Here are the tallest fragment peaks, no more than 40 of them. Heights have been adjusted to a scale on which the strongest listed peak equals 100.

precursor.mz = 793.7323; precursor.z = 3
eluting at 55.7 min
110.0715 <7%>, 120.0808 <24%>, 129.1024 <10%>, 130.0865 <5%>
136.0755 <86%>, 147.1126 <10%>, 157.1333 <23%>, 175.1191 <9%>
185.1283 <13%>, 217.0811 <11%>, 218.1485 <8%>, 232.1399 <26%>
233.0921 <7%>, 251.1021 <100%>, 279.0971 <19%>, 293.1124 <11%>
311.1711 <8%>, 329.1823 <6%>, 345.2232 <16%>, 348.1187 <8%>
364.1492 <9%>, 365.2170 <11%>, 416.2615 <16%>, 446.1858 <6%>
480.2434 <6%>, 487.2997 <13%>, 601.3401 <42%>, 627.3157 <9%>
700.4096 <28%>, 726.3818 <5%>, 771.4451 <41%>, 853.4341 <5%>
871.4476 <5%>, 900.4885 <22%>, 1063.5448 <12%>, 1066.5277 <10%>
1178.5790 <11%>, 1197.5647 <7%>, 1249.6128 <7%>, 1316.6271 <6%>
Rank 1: AIGSIDASGVTSAADYEAVNAALGR, near certain
Calculated mass: 2378.1714 Da; Mass error: +1.5 ppm; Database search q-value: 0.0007; Observed mass: 2378.175 Da; Order not fixed by the main ion series: A1-I2, G3-S4, I5-V10, T11-A13
Assignments:
Imm-Y	136.08
a2	157.13
y1	175.12
b2	185.13
y2	232.14
int. DY-CO	251.10
int. DY	279.10
int. YE	293.11
b4-H2O	311.17
b4	329.18
y3	345.22
int. YEA	364.15
y4	416.26
y5	487.30
y6	601.34
y7	700.41
y8	771.45
b10-H2O	853.43
b10	871.45
y9	900.49
y10	1063.54
y11	1178.58
y12	1249.61
b15	1316.63

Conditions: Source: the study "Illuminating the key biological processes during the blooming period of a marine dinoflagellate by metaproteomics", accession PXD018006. Source organism: Prorocentrum donghaiense. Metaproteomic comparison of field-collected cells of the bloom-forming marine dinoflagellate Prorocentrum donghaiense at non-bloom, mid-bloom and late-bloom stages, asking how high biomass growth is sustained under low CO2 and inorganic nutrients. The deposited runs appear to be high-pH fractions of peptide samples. Conditions of this sample: material: cells (field phytoplankton); setting: coastal sea, dinoflagellate bloom area; extract: tryptic peptides, high-pH reversed-phase fraction. Peptides were produced with trypsin as the protease. Tandem mass spectra were obtained on Q Exactive HF by means of HCD fragmentation.